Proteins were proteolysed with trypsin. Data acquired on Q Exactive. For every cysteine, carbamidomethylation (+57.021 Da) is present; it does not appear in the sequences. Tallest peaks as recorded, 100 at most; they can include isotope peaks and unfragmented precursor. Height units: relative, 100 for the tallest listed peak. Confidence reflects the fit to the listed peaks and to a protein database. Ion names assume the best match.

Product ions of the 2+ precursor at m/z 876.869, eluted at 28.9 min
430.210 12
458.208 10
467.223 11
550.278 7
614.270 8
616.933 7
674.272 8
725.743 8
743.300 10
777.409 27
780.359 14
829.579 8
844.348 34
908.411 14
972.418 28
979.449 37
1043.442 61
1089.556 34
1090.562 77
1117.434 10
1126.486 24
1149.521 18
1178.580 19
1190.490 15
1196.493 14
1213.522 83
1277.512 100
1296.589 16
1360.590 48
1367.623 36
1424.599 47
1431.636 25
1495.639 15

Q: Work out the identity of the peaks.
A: y3 = 467.22, y4 = 614.27, y5 = 743.30, y6 = 844.35, y7 = 972.42, y8 = 1043.44, y9 = 1190.49, y10 = 1277.51, y11 = 1424.60, y12 = 1495.64, y6-CH4SO = 780.36, y7-CH4SO = 908.41, y8-CH4SO = 979.45, y9-CH4SO = 1126.49, y10-CH4SO = 1213.52, y11-CH4SO = 1360.59, b4-H2O = 458.21

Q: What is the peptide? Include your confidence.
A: EQAFSM[Oxidation]AQTEM[Oxidation]EYR
Reliability: 99%

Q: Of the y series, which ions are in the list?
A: y3, y4, y5, y6, y7, y8, y9, y10, y11 and y12.

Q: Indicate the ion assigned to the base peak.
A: Identity of m/z 1277.512: y10 - the last 10 residues (SMAQTEMEYR), charge 1+.